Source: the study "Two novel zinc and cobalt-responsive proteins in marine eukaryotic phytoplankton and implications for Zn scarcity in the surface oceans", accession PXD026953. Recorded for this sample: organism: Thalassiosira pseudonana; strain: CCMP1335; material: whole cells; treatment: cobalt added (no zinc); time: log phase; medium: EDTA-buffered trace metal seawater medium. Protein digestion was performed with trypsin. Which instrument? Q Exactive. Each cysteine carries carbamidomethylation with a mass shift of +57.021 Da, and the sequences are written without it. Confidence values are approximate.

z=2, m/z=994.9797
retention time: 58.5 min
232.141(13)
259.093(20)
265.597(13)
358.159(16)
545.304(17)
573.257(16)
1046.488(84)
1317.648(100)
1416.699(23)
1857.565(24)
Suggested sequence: EEVSQVGTISANNDAEIGR (confidence 90%)
Modified residues: none; Elemental formula: C80H133N25O34; Calculated monoisotopic mass: 1987.9447 Da; Explained intensity: 89%; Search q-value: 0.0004; Source protein: Mitochondrial chaperonin (HSP60, B5YLQ5); Location: 143-161; Measured neutral mass: 1987.945 Da; Order not shown by the fragments: S4-Q5, G7-I9, S10-D14, A15-I17, G18-R19
Fragment matches: 232.141 -> y2 | 259.093 -> b2 | 358.159 -> b3 | 545.304 -> y5 | 573.257 -> b5 | 1046.488 -> y10 | 1317.648 -> y13 | 1416.699 -> y14